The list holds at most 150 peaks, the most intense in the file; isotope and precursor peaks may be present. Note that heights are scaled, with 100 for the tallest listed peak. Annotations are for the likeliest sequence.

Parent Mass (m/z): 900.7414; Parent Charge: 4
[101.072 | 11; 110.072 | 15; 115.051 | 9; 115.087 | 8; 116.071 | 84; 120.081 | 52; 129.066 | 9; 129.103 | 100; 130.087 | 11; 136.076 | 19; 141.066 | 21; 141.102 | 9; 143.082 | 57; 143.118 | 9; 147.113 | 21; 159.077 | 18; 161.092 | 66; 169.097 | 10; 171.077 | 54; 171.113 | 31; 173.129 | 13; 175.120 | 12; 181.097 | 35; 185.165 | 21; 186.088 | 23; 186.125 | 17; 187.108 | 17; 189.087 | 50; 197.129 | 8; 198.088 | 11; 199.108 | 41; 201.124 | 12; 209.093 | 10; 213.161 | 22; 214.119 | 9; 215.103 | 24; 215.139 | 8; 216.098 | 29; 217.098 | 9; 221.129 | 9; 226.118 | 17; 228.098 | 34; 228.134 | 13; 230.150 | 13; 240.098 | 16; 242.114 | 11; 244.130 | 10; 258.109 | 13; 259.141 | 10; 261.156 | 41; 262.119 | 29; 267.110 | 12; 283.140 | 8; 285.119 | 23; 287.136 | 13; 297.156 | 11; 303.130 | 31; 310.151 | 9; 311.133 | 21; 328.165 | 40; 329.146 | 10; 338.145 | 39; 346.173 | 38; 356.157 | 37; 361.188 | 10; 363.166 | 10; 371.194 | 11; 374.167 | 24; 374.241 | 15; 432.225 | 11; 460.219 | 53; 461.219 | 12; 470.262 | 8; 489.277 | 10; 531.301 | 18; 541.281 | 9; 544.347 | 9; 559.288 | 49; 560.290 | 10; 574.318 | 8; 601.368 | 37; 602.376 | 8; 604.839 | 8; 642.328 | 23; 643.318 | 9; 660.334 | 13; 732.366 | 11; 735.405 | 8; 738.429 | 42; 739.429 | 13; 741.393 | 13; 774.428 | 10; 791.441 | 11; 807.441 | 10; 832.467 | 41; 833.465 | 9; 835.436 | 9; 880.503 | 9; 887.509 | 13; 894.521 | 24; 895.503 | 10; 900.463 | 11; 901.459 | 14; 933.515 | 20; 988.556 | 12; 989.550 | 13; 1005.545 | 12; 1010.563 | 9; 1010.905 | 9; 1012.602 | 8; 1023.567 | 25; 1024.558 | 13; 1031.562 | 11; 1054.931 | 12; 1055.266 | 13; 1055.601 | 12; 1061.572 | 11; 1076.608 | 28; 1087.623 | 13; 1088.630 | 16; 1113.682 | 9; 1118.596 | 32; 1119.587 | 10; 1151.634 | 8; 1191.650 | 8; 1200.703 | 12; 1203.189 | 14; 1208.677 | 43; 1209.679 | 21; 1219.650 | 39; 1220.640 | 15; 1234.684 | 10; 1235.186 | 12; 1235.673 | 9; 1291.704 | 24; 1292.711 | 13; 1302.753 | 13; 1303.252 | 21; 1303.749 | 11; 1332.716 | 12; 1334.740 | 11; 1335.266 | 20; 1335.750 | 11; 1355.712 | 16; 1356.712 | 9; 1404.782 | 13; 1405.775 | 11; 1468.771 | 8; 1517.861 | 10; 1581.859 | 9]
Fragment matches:
147.11 → y1
261.16 → y2
374.24 → y3
544.35 → y5
601.37 → y6
738.43 → y7
894.52 → y9
1023.57 → y10
1208.68 → y12
604.84 → y12++
1355.71 → y13
791.44 → y15++
189.09 → b2
303.13 → b4
374.17 → b5
129.10 → y1-H2O
130.09 → y1-NH3
244.13 → y2-NH3
1005.55 → y10-H2O
1191.65 → y12-NH3
832.47 → y16-NH3++
171.08 → b2-H2O
228.10 → b3-H2O
285.12 → b4-H2O
356.16 → b5-H2O
161.09 → a2
346.17 → a5
186.09 → internal GGA
198.09 → internal TGG-H2O
216.10 → internal TGG
226.12 → internal GAP
228.13 → internal GGL
283.14 → internal GGAP
287.14 → internal TGGA
361.19 → internal FNV
363.17 → internal TFN
460.22 → internal PTFN
559.29 → internal PTFNV
660.33 → internal PTFNVT
110.07 → imm(H)
120.08 → imm(F)
461.22 → internal PTFN isotope
560.29 → internal PTFNV isotope
602.38 → y6 isotope
739.43 → y7 isotope
1209.68 → y12 isotope
1356.71 → y13 isotope
Candidate: STGGAPTFNVTVTKTDKTLVLLM[Oxidation]GKEGVHGGLINK (prob. 0.90)
Theoretical neutral mass: 3598.9393 Da; Cleavages seen: 14 of 34; Protein match: Profilin-1 (PFN1, P07737); Organism: Homo sapiens; Measured neutral mass: 3598.936 Da

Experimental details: Sampled organism(s): Homo sapiens. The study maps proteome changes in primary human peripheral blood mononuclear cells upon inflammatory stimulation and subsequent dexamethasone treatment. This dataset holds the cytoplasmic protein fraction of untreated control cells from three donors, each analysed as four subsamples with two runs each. Sample details: material: peripheral blood mononuclear cells; treatment: untreated control; extract: cytoplasmic proteins; method: LC-MS/MS, Q Exactive. The proteins had been digested by trypsin. Dissociation method: HCD.